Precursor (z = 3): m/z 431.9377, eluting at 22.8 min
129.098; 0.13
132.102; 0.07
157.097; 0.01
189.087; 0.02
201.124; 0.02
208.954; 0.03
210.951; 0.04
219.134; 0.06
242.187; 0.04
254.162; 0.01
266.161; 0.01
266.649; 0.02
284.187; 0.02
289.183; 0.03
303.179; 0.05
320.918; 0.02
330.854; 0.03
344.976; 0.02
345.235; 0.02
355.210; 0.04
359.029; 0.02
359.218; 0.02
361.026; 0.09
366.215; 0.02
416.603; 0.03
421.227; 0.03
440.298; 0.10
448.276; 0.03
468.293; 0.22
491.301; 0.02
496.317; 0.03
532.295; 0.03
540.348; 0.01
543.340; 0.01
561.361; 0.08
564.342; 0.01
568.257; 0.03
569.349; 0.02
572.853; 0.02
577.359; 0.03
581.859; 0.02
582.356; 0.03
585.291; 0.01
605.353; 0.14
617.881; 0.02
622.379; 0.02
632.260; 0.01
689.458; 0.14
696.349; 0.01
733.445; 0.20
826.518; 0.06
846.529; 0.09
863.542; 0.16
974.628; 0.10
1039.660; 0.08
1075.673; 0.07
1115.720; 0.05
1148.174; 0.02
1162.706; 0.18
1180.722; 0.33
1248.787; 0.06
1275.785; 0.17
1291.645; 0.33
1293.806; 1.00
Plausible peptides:
1. RPTIHKLKTSL [0.99]
PTMs: none | Monoisotopic mass: 1292.7929 Da | Error: -1.2 ppm | Share of listed intensity explained: 57% | Bonds covered: 10 of 10 | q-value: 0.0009 | Protein: WD repeat-containing protein 91 (WDR91, A4D1P6) | Protein's organism: Homo sapiens | Neutral mass: 1292.791 Da | Order not shown by the fragments: none
Fragment matches: prec (1293.806); b4 (468.293); b6 (733.445); b10 (1162.706); b5 (605.353); y6 (689.458); b8 (974.628); a4 (440.298); b7 (846.529); y5 (561.361); b9 (1075.673); y1 (132.102); y2 (219.134); y7 (826.518); b5++ (303.179); b3 (355.210); a5 (577.359); y4 (448.276); b10-H2O++ (572.853); b10++ (581.859); y6++ (345.235); y10++ (569.349); y2-H2O (201.124); b2 (254.162)

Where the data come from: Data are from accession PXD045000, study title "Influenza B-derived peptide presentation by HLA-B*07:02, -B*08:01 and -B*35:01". Sample: Homo sapiens. The sample: strain: C1R.B*07:02; material: B-lymphoblastoid cells; genotype: transfected with HLA-B*07:02; treatment: uninfected; extract: HLA class I peptides immunopurified with W6/32 antibody; fraction: pool 4. Note that the peptides were measured with no protease digestion. For these measurements the instrument was Q Exactive.